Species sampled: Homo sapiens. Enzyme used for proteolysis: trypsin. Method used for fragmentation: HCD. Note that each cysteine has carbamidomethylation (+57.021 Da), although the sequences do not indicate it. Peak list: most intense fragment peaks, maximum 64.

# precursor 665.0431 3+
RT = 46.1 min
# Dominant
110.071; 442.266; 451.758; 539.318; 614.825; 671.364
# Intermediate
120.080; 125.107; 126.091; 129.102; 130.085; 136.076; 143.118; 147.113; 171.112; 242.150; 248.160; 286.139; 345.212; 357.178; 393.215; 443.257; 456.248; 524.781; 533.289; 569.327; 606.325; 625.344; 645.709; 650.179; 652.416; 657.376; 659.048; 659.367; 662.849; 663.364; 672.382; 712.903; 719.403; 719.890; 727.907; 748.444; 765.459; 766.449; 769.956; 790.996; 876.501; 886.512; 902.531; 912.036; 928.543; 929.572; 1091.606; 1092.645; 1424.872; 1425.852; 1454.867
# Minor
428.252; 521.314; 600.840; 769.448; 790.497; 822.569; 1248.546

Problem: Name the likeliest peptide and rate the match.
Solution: (ac)-KADVIPVHYYLIPPPTK - 99%

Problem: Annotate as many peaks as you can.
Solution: 147.113 is y1; 248.160 is y2; 345.212 is y3; 442.266 is y4; 539.318 is y5; 928.543 is y8; 1091.606 is y9; 712.903 is y12^2+; 769.448 is y13^2+; 876.501 is y15^2+; 171.112 is b1; 242.150 is b2; 357.178 is b3; 456.248 is b4; 569.327 is b5; 765.459 is b7; 451.758 is b8^2+; 533.289 is b9^2+; 614.825 is b10^2+; 671.364 is b11^2+; 727.907 is b12^2+; 129.102 is y1-18; 130.085 is y1-17; 521.314 is y5-18; 606.325 is y10-17^2+; 524.781 is b9-17^2+; 662.849 is b11-17^2+; 719.403 is b12-17^2+; 143.118 is a1; 428.252 is a4; 659.048 is precursor-18^3+; 659.367 is precursor-17^3+; 286.139 is ADV internal; 393.215 is PPPT internal; 110.071 is immonium H; 136.076 is immonium Y; 769.956 is y13^2+ M+1

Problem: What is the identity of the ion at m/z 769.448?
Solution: The signal at m/z 769.448 corresponds to y13^2+, namely the last 13 residues (IPVHYYLIPPPTK), charge 2+.

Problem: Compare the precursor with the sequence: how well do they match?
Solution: Referenced to the computed m/z of 665.0434, the error is -0.5 ppm.

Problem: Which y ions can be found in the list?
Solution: y1, y2, y3, y4, y5, y8, y9, y12, y13 and y15.